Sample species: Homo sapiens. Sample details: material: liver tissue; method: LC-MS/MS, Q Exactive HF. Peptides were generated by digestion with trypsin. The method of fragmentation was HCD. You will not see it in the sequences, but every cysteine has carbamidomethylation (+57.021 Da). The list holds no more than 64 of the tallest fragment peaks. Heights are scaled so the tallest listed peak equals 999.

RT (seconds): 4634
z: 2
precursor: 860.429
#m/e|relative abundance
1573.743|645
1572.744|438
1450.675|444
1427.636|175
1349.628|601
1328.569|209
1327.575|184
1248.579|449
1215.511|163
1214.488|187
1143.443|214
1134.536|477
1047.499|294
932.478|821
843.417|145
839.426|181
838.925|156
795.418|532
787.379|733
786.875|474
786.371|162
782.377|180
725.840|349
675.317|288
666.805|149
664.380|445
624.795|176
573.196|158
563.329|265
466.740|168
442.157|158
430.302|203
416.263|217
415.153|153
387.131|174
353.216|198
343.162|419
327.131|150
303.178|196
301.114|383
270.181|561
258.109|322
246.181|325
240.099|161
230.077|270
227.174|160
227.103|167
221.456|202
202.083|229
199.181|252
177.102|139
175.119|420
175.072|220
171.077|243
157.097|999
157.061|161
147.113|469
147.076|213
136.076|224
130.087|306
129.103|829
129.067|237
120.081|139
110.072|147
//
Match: [Carbamyl]-LLTTNSDHMTFLQR 0.99
Modifications: carbamylation on the N-terminus
Formula: C73H118N22O24S
Monoisotopic mass: 1718.8410 Da
Share of listed intensity explained: 49%
Order not shown by the fragments: none
Explained peaks: 110.072 [imm(H)] | 120.081 [imm(F)] | 129.103 [a1] | 157.097 [b1] | 175.119 [y1] | 202.083 [NS internal] | 270.181 [b2] | 303.178 [y2] | 353.216 [b3-18] | 416.263 [y3] | 466.740 [y7^2+] | 563.329 [y4] | 624.795 [y10^2+] | 664.380 [y5] | 666.805 [y11-17^2+] | 675.317 [y11^2+] | 725.840 [y12^2+] | 782.377 [y13^2+] | 795.418 [y6] | 932.478 [y7] | 1047.499 [y8] | 1134.536 [y9] | 1248.579 [y10] | 1349.628 [y11] | 1450.675 [y12]